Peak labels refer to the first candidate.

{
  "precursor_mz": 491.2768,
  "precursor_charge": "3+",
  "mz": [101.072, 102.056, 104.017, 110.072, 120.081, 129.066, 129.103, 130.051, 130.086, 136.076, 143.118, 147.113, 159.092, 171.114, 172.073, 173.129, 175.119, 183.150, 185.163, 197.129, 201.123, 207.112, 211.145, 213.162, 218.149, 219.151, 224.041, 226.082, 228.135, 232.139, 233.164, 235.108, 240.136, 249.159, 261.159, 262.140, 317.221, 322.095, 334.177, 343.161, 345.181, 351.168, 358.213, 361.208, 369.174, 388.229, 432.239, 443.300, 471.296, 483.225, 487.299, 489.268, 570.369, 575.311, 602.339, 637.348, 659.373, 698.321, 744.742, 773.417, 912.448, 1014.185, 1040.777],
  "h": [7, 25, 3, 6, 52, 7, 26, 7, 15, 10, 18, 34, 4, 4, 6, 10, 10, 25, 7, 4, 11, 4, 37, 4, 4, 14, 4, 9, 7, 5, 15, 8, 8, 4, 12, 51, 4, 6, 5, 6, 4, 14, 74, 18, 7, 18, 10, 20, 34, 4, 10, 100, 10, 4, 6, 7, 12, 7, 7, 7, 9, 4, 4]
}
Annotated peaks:
147.113 y(1) +K
262.140 y(2) +D
361.208 y(3) +V
489.268 y(5) +GA
659.373 y(7) +GL
773.417 y(8) +N
211.145 b(2) +PL
358.213 b(3) +F
471.296 b(4) +I
570.369 b(5) +V
129.103 y(1)-H2O
130.086 y(1)-NH3
183.150 a(2)
443.300 a(4)
101.072 int(GA-CO)
129.066 int(GA)
143.118 int(GL-CO)
171.114 int(GL)
172.073 int(NG)
185.163 int(IV-CO)
213.162 int(IV)
228.135 int(GLG)
233.164 int(LF-CO)
261.159 int(LF)
343.161 int(VEN)
102.056 immonium E
120.081 immonium F
Best candidate: PLFIVENGLGAVDK
ID confidence: 0.99
Lower-ranked matches: none close
Explained intensity: 71%; Cleavages seen: 10 of 13; From protein: Aryl-phospho-beta-D-glucosidase BglH (bglH, P40740); Species: Bacillus subtilis; Residues whose order the peaks leave open: P1-L2, G8-L9, G10-A11

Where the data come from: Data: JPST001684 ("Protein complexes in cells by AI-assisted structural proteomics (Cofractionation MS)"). Taxonomy: Bacillus subtilis subsp. subtilis str. 168. Conditions of this sample: strain: 168. Protease used: trypsin. Analysis was carried out on Q Exactive.